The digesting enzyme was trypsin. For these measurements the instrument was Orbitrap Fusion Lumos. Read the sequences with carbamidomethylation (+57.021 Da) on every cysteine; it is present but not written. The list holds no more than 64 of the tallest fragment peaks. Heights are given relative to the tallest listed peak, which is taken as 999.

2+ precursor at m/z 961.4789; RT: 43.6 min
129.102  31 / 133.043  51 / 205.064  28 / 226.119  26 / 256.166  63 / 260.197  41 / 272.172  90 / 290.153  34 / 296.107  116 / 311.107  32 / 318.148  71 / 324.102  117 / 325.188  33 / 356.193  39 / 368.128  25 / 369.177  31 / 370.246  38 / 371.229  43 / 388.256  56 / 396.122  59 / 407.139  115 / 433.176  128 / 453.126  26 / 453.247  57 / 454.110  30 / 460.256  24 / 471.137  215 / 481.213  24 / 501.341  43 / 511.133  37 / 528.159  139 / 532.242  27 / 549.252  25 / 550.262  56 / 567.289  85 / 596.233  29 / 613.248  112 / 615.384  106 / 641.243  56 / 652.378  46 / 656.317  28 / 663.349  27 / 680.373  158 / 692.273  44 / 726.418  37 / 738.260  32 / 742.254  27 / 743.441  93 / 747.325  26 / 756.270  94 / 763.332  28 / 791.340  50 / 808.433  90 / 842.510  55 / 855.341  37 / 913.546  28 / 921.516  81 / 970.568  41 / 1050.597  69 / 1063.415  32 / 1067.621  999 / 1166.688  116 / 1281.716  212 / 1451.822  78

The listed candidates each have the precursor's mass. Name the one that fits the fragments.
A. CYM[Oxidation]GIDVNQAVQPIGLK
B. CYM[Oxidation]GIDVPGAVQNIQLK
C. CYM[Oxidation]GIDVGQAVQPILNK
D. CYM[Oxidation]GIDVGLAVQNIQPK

B = CYM[Oxidation]GIDVPGAVQNIQLK. Counting the matched b and y ions gives 12 for A, 19 for B, 11 for C and 11 for D.

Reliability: very strong
Peak identities:
- 260.197: y2
- 388.256: y3
- 501.341: y4
- 615.384: y5
- 743.441: y6
- 842.510: y7
- 913.546: y8
- 970.568: y9
- 1067.621: y10
- 1166.688: y11
- 1281.716: y12
- 1451.822: y14
- 726.418: y14++
- 324.102: b2
- 471.137: b3
- 528.159: b4
- 641.243: b5
- 756.270: b6
- 855.341: b7
- 129.102: y1-H2O
- 370.246: y3-H2O
- 371.229: y3-NH3
- 1050.597: y10-NH3
- 407.139: b3-CH4SO
- 453.126: b3-H2O
- 692.273: b6-CH4SO
- 738.260: b6-H2O
- 791.340: b7-CH4SO
- 133.043: a1
- 296.107: a2
- 613.248: a5
- 205.064: M[Oxidation]G internal
- 226.119: PGA internal
- 311.107: YM[Oxidation] internal
- 318.148: M[Oxidation]GI internal
- 325.188: VPGA internal
- 356.193: QNI internal
- 368.128: YM[Oxidation]G internal
- 369.177: DVPG internal
- 433.176: M[Oxidation]GID internal
- 453.247: PGAVQ internal
- 481.213: YM[Oxidation]GI internal
- 567.289: PGAVQN internal